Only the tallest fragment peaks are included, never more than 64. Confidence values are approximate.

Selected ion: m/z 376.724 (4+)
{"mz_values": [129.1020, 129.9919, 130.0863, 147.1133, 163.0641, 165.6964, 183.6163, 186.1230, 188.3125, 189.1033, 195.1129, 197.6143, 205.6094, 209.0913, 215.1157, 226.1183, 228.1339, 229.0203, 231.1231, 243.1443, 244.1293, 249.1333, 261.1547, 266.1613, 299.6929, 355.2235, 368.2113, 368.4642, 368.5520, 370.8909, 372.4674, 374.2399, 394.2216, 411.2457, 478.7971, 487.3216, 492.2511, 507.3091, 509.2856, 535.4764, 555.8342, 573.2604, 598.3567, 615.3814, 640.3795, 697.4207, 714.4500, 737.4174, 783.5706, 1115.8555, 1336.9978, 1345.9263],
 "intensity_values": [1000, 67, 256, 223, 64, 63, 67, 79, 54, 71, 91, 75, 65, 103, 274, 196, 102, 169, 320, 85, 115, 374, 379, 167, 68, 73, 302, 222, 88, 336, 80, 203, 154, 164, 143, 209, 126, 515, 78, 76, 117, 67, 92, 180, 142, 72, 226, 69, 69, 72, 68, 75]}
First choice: KHQPGGGKVQIINK (99%)
Mods: none
Elemental formula: C66H114N22O18
Calculated monoisotopic mass: 1502.8681 Da
Cleavages seen: 10 of 13
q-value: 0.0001
Species: Homo sapiens
Precursor neutral mass: 1502.867 Da
Residues whose order the peaks leave open: K1-H2, G6-K8
Marked peaks:
129.10	y(1)-H2O
507.31	y(10) 2+
261.15	y(2)
249.13	b(2)-NH3
370.89	y(11) 3+
130.09	y(1)-NH3
714.45	y(6)
147.11	y(1)
487.32	y(4)
374.24	y(3)
226.12	internal QP
615.38	y(5)
266.16	b(2)
394.22	b(3)
478.80	y(9) 2+
555.83	y(11) 2+
244.13	y(2)-NH3
228.13	internal VQ
598.36	y(5)-NH3
243.14	y(2)-H2O
372.47	parent-NH3 4+
186.12	internal GK
509.29	b(10) 2+
197.61	b(3) 2+
697.42	y(6)-NH3
189.10	b(3)-NH3 2+

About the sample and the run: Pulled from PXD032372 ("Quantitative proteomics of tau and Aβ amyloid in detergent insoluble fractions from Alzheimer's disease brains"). The specimen is from Homo sapiens. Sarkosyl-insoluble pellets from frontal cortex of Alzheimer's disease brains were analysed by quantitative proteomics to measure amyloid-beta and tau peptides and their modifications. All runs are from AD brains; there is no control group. Recorded for this sample: material: frontal cortex; clinical group: Alzheimer's disease. Enzyme used for proteolysis: Lys-N. Mass spectrometer: Orbitrap Eclipse. Fragmentation method: HCD.